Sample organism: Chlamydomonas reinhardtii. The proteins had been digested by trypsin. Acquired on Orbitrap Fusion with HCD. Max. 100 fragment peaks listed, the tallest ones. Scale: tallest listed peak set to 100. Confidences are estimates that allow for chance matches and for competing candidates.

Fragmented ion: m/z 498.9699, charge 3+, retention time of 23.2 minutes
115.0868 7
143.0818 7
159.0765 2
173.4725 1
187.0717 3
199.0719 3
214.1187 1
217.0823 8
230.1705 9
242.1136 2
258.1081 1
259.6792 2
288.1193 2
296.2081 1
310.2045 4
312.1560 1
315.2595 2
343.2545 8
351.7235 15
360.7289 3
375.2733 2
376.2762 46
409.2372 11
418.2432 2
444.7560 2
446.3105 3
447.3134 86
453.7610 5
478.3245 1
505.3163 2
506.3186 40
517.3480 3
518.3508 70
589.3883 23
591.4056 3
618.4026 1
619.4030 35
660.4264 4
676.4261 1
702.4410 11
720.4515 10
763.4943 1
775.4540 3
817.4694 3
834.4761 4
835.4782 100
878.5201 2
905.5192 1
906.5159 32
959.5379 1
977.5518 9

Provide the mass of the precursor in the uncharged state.
Neutral mass = 3 × (m/z − 1.00728) = 1493.888 Da.

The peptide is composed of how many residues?
It has 10 residues.

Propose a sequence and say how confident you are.
1) [TMT6plex]-IYITDAAAAK[TMT6plex]	0.99

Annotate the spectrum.
  835.4782 b5
  447.3134 y2
  518.3508 y3
  376.2762 y1
  506.3186 b2
  619.4030 b3
  906.5159 b6
  589.3883 y4
  702.4410 b4-18
  720.4515 b4
  977.5518 b7
  230.1705 cleaved tag
  343.2545 b1
  217.0823 internal-TD
  143.0818 internal-AA
  115.0868 internal-AA-28
  660.4264 y5
  775.4540 y6
  591.4056 a3
  187.0717 internal-DA
  817.4694 b5-18
  199.0719 internal-TD-18
  288.1193 internal-TDA
  315.2595 a1
  259.6792 y3^2
  159.0765 internal-DA-28
  878.5201 a6
  258.1081 internal-DAA
  959.5379 b7-18
  478.3245 a2
  214.1187 internal-AAA

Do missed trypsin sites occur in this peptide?
No missed sites.